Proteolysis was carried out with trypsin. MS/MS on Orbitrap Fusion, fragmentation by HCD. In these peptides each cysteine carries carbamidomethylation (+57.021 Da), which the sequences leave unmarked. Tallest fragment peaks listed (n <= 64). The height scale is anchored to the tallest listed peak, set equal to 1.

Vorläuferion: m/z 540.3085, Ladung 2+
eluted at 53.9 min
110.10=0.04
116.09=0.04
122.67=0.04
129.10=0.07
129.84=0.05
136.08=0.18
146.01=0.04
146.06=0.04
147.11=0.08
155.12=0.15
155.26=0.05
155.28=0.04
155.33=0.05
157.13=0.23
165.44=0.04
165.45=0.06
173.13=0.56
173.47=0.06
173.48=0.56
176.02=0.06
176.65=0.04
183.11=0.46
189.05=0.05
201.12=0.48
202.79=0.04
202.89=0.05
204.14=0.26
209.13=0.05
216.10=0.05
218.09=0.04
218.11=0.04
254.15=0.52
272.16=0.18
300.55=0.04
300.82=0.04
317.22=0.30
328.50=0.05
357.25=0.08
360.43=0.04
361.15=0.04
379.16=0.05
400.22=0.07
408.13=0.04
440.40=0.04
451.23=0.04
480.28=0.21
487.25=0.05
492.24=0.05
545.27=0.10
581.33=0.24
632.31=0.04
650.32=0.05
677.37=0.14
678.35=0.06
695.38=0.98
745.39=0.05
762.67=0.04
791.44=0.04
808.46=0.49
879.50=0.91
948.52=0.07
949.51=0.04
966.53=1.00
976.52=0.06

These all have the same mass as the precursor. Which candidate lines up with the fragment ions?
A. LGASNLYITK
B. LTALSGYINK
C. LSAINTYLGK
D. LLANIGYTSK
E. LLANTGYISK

C, LSAINTYLGK.

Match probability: 99%
Peaks accounted for:
129.10	y1-H2O
136.08	imm(Y)
147.11	y1
173.13	a2
183.11	b2-H2O
201.12	b2
204.14	y2
216.10	int NT
254.15	b3-H2O
272.16	b3
317.22	y3
361.15	int NTY-H2O
379.16	int NTY
400.22	int AINT
480.28	y4
492.24	int INTY
581.33	y5
677.37	y6-H2O
678.35	y6-NH3
695.38	y6
745.39	b7-H2O
791.44	y7-NH3
808.46	y7
879.50	y8
948.52	y9-H2O
949.51	y9-NH3
966.53	y9